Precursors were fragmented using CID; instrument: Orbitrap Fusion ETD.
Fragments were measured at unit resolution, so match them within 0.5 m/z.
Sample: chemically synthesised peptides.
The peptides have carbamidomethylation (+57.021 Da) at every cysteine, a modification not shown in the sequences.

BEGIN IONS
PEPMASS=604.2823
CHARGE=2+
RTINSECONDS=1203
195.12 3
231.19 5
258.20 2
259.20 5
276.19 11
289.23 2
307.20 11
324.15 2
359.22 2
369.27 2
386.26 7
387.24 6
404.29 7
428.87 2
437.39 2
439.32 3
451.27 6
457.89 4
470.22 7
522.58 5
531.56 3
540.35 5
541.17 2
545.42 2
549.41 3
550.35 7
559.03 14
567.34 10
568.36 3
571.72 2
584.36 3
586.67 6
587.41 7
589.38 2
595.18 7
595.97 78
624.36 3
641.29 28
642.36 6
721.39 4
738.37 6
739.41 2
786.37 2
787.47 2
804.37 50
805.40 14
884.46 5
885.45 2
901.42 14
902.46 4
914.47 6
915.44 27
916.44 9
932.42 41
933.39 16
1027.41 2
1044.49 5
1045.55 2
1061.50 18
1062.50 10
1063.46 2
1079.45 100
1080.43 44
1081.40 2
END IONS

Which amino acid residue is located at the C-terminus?
The residue is lysine (K).

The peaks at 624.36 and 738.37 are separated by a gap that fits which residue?
gap=114.01; residue=asparagine (N); residue mass=114.04

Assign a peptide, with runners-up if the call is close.
KFQYGNYCK (confidence 99%)

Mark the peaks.
ion	m/z
b_2-H2O	258.20
b_2-NH3	259.20
b_2	276.19
y_2	307.20
b_3-H2O	386.26
b_3	404.29
y_3	470.22
y_8(2+)	540.35
b_4-H2O	549.41
b_4-NH3	550.35
b_4	567.34
b_4 M+1	568.36
y_4	584.36
b_5	624.36
y_5	641.29
y_5 M+1	642.36
b_6-NH3	721.39
b_6	738.37
b_6 M+1	739.41
y_6-H2O	786.37
y_6	804.37
y_6 M+1	805.40
b_7-NH3	884.46
b_7-NH3 M+1	885.45
b_7	901.42
b_7 M+1	902.46
y_7-NH3	915.44
y_7-NH3 M+1	916.44
y_7	932.42
y_7 M+1	933.39
b_8-NH3	1044.49
b_8-NH3 M+1	1045.55
b_8	1061.50
y_8	1079.45
y_8 M+1	1080.43

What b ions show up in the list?
b2, b3, b4, b5, b6, b7 and b8.

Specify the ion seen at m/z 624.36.
You are looking at b_5 at m/z 624.36, which corresponds to the first 5 residues (KFQYG), charge 1+.

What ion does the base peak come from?
The signal at m/z 1079.45 corresponds to y_8, namely the last 8 residues (FQYGNYCK), charge 1+.

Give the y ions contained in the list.
y2, y3, y4, y5, y6, y7 and y8.